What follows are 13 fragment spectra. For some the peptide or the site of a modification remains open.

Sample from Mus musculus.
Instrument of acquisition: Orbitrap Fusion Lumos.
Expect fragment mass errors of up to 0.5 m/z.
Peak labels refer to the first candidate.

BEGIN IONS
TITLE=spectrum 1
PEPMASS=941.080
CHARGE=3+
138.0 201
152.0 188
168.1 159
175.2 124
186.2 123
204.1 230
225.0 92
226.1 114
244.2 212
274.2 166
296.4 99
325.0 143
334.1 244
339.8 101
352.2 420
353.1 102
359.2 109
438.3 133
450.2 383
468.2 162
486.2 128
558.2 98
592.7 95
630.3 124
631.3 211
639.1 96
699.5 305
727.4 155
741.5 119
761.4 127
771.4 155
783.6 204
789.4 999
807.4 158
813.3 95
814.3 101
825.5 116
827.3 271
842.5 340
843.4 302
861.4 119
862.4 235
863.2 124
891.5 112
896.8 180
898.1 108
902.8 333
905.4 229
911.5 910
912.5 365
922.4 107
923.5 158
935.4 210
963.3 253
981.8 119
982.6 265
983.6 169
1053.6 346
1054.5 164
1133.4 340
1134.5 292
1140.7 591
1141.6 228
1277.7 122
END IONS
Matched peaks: 175.2 y1, 274.2 y2, 630.3 y5, 727.4 y6, 814.3 y7, 911.5 y8, 982.6 y9, 1053.6 y10, 1140.7 y11, 1277.7 y12, 244.2 b2, 359.2 b3, 862.4 b8, 963.3 b9, 226.1 b2-H2O, 863.2 b8 isotope, 912.5 y8 isotope, 983.6 y9 isotope, 1054.5 y10 isotope, 1141.6 y11 isotope
Likeliest peptide: SRDESASETST[Phospho]PSEHSAAPSPQVEVR - 0.40; SRDESASETSTPS[Phospho]EHSAAPSPQVEVR - 0.25; SRDESASETS[Phospho]TPSEHSAAPSPQVEVR - 0.20
Species: Mus musculus; Precursor neutral mass: 2820.218 Da

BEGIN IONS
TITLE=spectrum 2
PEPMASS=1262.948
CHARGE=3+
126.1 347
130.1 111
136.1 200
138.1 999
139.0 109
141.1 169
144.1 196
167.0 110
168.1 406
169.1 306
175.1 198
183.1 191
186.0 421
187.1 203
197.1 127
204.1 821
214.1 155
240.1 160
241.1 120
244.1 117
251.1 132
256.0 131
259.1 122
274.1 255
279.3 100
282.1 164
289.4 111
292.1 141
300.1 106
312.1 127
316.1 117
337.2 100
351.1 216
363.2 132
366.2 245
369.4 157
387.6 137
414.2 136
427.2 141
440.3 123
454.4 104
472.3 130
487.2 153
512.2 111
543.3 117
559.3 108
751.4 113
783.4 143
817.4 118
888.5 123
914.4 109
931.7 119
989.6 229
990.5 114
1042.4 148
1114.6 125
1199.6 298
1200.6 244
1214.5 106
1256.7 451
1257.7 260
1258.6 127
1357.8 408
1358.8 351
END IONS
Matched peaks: no assignments
Likeliest peptide: no peptide assigned
Precursor neutral mass: 3785.822 Da

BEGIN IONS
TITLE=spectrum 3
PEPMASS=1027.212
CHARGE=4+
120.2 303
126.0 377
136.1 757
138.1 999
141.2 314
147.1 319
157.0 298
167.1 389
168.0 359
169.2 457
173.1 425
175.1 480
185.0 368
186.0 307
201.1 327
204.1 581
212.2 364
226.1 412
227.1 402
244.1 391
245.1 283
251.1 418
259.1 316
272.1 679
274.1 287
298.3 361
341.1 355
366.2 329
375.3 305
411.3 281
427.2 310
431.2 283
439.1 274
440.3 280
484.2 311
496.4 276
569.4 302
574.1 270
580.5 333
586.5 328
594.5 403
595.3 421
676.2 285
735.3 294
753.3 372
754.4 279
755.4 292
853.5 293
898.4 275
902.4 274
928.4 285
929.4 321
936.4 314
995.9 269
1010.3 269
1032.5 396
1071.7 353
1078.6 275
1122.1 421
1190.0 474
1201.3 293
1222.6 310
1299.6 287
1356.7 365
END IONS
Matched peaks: no assignments
Likeliest peptide: unassigned
Precursor neutral mass: 4104.819 Da

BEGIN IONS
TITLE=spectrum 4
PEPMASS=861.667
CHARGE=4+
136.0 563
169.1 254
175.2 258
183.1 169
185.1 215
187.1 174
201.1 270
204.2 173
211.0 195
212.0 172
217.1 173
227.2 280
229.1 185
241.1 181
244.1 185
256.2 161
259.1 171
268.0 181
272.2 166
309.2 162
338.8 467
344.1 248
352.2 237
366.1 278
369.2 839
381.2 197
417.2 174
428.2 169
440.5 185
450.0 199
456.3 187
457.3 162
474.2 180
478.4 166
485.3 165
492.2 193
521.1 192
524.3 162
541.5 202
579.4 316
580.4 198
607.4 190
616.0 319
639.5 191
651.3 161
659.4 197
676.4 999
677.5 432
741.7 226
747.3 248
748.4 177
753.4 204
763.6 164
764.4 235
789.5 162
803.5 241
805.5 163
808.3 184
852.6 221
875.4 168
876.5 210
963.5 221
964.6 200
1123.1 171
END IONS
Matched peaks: no assignments
Likeliest peptide: not identified
Precursor neutral mass: 3442.639 Da

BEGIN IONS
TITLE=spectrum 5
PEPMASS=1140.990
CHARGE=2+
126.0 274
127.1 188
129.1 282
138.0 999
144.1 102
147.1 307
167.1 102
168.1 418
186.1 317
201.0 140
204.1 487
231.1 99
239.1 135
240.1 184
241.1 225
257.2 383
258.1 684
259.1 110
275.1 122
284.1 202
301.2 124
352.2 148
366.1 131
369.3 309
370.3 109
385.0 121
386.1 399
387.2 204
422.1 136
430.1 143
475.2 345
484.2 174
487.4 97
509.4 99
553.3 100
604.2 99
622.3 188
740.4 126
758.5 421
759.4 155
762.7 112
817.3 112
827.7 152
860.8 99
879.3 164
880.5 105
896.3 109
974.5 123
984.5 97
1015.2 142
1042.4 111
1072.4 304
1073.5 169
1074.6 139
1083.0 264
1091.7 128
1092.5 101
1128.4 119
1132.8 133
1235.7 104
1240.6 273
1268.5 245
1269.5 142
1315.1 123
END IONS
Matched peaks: no assignments
Likeliest peptide: not identified
Precursor neutral mass: 2279.965 Da

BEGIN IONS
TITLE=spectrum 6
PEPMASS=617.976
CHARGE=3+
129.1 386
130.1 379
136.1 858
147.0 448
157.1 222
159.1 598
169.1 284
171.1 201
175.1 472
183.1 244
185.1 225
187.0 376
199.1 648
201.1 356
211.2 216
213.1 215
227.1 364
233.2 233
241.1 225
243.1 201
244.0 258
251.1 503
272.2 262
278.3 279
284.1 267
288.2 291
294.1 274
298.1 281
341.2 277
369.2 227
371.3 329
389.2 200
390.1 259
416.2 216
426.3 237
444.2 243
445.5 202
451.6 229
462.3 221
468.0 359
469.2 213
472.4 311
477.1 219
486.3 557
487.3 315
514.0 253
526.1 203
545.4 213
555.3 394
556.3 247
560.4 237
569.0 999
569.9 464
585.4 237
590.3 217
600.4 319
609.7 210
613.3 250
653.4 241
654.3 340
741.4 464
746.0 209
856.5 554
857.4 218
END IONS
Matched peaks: 175.1 y1, 288.2 y2, 389.2 y3, 486.3 y4, 653.4 y5, 227.1 b2, 613.3 b6, 600.4 b12++, 157.1 y1-H2O, 555.3 y5-H3PO4, 654.3 y6-H3PO4, 741.4 y7-H3PO4, 199.1 a2
Likeliest peptide: LLEEGAVSVDSVS[Phospho]PTLR - 0.98
Calculated monoisotopic mass: 1850.9027 Da; Species: Mus musculus; Precursor neutral mass: 1850.906 Da; Stretches of unproven order: E3-A6, V7-V12

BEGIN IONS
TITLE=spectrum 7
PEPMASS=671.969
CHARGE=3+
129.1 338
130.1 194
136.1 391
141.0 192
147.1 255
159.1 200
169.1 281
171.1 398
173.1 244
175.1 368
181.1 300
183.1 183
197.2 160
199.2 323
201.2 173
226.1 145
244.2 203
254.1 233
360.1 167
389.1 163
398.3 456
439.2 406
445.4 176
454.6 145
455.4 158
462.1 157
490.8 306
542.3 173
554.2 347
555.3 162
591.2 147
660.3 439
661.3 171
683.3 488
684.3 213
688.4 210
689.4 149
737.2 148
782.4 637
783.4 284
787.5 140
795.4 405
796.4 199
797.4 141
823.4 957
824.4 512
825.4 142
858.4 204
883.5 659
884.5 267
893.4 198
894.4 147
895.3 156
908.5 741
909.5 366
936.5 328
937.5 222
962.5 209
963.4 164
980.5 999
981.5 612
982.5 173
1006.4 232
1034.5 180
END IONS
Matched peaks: 175.1 y1, 439.2 y3, 554.2 y4, 683.3 y5, 782.4 y6, 883.5 y7, 980.5 y8, 490.8 y8++, 159.1 b2, 462.1 b4, 591.2 b5, 1034.5 b8, 962.5 y8-H2O, 141.0 b2-H2O, 660.3 b6-H3PO4, 823.4 b7-H3PO4, 136.1 immonium Y, 555.3 y4 isotope, 661.3 b6-H3PO4 isotope, 684.3 y5 isotope, 783.4 y6 isotope, 824.4 b7-H3PO4 isotope, 884.5 y7 isotope, 963.4 y8-H2O isotope, 981.5 y8 isotope
Likeliest peptide: GTFRES[Phospho]YIPTVEDTYR - 0.95
Calculated monoisotopic mass: 2012.8881 Da; Species: Mus musculus; Precursor neutral mass: 2012.885 Da; Stretches of unproven order: G1-T2, F3-R4, S6-I8, T14-Y15

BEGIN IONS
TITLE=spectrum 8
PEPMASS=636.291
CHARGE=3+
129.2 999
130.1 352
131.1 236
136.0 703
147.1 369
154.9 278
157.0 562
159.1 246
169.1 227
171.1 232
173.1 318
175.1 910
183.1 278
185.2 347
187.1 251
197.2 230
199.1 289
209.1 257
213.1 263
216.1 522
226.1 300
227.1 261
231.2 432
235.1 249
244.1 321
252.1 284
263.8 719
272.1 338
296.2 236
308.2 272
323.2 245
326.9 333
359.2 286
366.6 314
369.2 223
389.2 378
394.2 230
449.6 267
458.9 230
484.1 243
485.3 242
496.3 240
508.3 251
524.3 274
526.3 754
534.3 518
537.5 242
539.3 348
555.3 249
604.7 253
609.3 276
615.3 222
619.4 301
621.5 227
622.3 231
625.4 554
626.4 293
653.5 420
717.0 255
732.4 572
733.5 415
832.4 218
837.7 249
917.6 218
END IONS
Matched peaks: 147.1 y1, 524.3 y4, 171.1 b2, 526.3 b5, 129.2 y1-H2O, 216.1 y2-H3PO4, 296.2 y2-H2O, 539.3 y5-H3PO4
Likeliest peptide: LGS[Phospho]TSATGKNGDTLPLS[Phospho]K - 0.50; LGSTSATGKNGDT[Phospho]LPLS[Phospho]K - 0.20; LGSTS[Phospho]ATGKNGDTLPLS[Phospho]K - 0.05
Precursor neutral mass: 1905.851 Da

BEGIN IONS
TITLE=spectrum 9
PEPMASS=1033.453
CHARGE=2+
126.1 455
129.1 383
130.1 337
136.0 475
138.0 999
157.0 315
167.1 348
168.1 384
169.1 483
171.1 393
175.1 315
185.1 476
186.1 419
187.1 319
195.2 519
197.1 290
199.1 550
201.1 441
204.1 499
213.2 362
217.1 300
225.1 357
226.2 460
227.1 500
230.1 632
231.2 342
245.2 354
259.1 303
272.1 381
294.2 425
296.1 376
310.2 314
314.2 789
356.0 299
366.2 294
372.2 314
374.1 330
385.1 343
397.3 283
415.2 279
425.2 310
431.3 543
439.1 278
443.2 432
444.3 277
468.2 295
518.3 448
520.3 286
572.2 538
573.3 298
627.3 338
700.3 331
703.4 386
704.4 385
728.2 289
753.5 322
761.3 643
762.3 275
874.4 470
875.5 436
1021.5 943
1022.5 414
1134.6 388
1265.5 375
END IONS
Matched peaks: 294.2 y2, 431.3 y3, 518.3 y4, 761.3 y5, 874.4 y6, 1021.5 y7, 1134.6 y8, 1265.5 y9, 230.1 b2, 129.1 y1-H2O, 310.2 b3-NH3, 762.3 y5 isotope, 1022.5 y7 isotope
Likeliest peptide: TQPTDEEMLFIY[Phospho]SHFK - 0.99
Calculated monoisotopic mass: 2064.8904 Da; Species: Mus musculus; Precursor neutral mass: 2064.891 Da; Stretches of unproven order: T1-Q2, P3-E7, F15-K16

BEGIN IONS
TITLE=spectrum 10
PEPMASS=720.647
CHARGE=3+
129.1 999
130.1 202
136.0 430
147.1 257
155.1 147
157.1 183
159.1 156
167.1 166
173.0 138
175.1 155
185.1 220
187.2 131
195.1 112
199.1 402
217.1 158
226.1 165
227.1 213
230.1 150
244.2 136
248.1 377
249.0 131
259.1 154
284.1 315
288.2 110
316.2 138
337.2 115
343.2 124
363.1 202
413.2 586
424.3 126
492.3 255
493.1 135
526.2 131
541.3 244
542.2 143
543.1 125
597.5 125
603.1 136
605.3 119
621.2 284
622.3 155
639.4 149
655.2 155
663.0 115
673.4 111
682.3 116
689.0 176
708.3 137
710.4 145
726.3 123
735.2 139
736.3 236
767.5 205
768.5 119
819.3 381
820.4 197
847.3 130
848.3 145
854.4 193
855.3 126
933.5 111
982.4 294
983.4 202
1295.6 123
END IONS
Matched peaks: 147.1 y1, 248.1 y2, 363.1 y3, 492.3 y4, 621.2 y5, 736.3 y6, 605.3 y9++, 227.1 b2, 767.5 b7, 129.1 y1-H2O, 230.1 y2-H2O, 819.3 y7-H3PO4, 982.4 y8-H3PO4, 337.2 b3-H2O, 933.5 b9-H2O, 199.1 a2, 424.3 a4, 136.0 immonium Y, 768.5 b7 isotope, 820.4 y7-H3PO4 isotope, 983.4 y8-H3PO4 isotope
Likeliest peptide: LLKPGEEPSEYT[Phospho]DEEDTK - 0.90; LLKPGEEPS[Phospho]EYTDEEDTK - 0.05
Calculated monoisotopic mass: 2158.9195 Da; Species: Mus musculus; Precursor neutral mass: 2158.919 Da; Stretches of unproven order: K3-E7, P8-S9, E10-T12

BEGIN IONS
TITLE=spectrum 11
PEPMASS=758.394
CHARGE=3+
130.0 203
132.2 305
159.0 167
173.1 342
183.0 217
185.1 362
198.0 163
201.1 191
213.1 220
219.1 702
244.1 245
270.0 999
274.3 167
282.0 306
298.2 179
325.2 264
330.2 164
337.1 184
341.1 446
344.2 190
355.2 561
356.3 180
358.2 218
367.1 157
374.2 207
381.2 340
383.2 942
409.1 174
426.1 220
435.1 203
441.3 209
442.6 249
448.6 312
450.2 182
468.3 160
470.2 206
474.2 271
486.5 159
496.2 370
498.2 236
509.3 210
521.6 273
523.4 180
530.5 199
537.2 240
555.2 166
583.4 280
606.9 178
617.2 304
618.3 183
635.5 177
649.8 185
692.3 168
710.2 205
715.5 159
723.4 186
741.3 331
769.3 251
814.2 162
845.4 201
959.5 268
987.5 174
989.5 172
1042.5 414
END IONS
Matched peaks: no assignments
Likeliest peptide: no peptide assigned
Precursor neutral mass: 2272.160 Da

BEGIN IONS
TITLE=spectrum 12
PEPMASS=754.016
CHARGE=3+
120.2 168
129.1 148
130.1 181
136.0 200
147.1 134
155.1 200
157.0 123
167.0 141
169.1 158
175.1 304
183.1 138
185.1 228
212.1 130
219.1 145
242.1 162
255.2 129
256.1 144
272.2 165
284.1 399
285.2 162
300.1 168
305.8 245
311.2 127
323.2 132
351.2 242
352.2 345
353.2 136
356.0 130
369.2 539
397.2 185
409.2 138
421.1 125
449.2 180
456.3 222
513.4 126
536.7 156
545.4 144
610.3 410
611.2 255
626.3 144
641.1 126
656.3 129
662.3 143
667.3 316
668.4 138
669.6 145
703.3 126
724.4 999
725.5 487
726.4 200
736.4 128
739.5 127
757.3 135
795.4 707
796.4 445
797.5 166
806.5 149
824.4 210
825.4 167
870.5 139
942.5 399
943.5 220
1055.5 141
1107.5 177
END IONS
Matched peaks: 175.1 y1, 272.2 y2, 369.2 y3, 185.1 y3++, 456.3 y4, 513.4 y5, 610.3 y6, 305.8 y6++, 667.3 y7, 724.4 y8, 795.4 y9, 942.5 y10, 1055.5 y11, 757.3 y16++, 449.2 b4, 255.2 y2-NH3, 352.2 y3-NH3, 183.1 b2-H3PO4, 824.4 b9-H3PO4, 1107.5 b12-H3PO4, 351.2 b4-H3PO4 or y3-H2O, 120.2 immonium F, 668.4 y7 isotope, 725.5 y8 isotope, 796.4 y9 isotope, 943.5 y10 isotope
Likeliest peptide: IS[Phospho]PAPSDSSPGELFAGGPGSPPR - 0.90; ISPAPSDSS[Phospho]PGELFAGGPGSPPR - 0.05
Calculated monoisotopic mass: 2259.0209 Da; Species: Mus musculus; Precursor neutral mass: 2259.026 Da; Stretches of unproven order: I1-A4, P5-D7, S8-E12

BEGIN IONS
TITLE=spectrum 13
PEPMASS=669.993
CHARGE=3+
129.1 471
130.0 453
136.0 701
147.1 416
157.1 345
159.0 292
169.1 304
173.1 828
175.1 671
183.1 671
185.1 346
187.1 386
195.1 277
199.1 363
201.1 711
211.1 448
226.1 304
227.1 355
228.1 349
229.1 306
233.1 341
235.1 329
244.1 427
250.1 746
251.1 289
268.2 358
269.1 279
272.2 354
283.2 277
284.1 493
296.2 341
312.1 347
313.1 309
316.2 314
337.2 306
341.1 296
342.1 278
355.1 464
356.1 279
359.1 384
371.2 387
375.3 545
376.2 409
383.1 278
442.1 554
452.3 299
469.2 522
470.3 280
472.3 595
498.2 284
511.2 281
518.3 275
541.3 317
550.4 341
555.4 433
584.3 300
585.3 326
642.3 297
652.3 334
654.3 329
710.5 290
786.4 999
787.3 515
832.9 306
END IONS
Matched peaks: no assignments
Likeliest peptide: none found
Precursor neutral mass: 2006.957 Da